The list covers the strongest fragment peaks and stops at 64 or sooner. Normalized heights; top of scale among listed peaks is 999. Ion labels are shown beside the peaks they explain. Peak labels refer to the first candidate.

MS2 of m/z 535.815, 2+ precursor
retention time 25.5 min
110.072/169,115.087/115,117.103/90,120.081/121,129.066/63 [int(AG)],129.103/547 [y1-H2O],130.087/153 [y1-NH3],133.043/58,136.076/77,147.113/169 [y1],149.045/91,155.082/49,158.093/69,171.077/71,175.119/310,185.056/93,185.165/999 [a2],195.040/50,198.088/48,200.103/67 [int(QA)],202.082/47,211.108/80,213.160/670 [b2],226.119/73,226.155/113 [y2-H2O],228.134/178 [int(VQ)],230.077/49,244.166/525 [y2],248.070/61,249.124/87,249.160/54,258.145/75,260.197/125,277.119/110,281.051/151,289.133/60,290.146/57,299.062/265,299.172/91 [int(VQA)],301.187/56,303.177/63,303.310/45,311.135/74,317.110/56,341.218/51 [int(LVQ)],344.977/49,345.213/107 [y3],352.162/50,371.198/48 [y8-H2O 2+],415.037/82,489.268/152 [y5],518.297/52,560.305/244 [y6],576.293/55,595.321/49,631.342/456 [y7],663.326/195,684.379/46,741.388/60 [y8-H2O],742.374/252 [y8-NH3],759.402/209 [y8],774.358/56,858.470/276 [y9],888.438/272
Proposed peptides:
* VLVQAAGSTPK, 99%
Molecular formula: C47H83N13O15
Calculated monoisotopic mass: 1069.6132 Da
Matched intensity: 58%
Bonds covered: 8 of 10
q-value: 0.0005
Protein: DNA-binding protein RFX2 (Rfx2, P48379)
Residues: 30-40
Species: Mus musculus
Observed mass: 1069.615 Da

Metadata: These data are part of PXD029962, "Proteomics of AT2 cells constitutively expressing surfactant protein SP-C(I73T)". This one is from Mus musculus. AT2 cells isolated, proteins extracted by MPLEx, reduced, alkylated, trypsin digested, C18 desalted; nanoLC (70 cm C18) on Q Exactive HF-X, data-dependent HCD, label-free. Sample conditions: strain: C57BL/6J; material: isolated lung alveolar type 2 cells; genotype: Sftpc I73T knock-in (I73T/CreERT). Digestion of the proteins employed trypsin. MS/MS fragmentation: HCD.